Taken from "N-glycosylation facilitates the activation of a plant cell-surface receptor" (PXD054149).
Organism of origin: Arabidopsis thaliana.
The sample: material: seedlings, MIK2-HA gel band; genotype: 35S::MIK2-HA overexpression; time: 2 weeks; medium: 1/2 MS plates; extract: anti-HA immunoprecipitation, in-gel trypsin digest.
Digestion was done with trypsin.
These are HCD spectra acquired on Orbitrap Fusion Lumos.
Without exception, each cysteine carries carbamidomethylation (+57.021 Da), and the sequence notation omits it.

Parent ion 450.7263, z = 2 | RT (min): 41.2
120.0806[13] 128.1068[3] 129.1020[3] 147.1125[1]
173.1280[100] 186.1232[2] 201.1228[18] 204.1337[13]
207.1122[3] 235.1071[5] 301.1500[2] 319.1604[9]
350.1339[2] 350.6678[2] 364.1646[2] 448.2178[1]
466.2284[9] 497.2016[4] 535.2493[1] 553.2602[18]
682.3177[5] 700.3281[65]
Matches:
- SIFSFDGK - 99%
Elemental formula: C42H61N9O13
Share of listed intensity explained: 99%
Backbone bonds with an ion: 6 of 7
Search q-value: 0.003
Measured neutral mass: 899.438 Da
Cleavage: one end was not made by the enzyme
Order not fixed by the main ion series: S1-I2
Explained peaks:
y1 147.1125
y2 204.1337
y3 319.1604
y4 466.2284
y5 553.2602
y6 700.3281
y6²⁺ 350.6678
b2 201.1228
y1-H2O 129.1020
y2-H2O 186.1232
y3-H2O 301.1500
y4-H2O 448.2178
y5-H2O 535.2493
y6-H2O 682.3177
a2 173.1280
internal-FS-CO 207.1122
internal-FS 235.1071
internal-SFD 350.1339
internal-FSFD 497.2016
F immonium 120.0806